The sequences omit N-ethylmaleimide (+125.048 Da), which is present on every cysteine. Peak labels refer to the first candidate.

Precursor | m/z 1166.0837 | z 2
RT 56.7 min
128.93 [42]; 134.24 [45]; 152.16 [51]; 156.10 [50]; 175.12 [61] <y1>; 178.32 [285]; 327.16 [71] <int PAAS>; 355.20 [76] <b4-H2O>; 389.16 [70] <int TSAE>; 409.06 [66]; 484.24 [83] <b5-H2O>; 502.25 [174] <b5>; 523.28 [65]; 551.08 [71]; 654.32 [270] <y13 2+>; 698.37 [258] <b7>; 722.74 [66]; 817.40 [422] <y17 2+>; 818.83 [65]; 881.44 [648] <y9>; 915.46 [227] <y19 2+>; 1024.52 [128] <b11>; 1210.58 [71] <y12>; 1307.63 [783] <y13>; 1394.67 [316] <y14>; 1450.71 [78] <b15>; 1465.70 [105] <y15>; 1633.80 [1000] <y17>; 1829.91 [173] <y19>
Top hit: LTSAEPVPAASPPTMPPTGPAADR
How sure: fairly confident, 90%
Modifications: none
Explained intensity: 86%
Bonds covered: 8 of 23
Stretches of unproven order: L1-E5, P6-V7, P8-A9, P13-M15, P16-D23

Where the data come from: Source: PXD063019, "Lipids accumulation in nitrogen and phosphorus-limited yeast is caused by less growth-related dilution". Organisms in this study: Yarrowia lipolytica and Rhodotorula toruloides. Sample conditions: strain: IFO0880; material: cells; method: label-free data-dependent acquisition, Orbitrap Fusion Lumos. Proteolysis: trypsin. The technique used to fragment the peptides was HCD.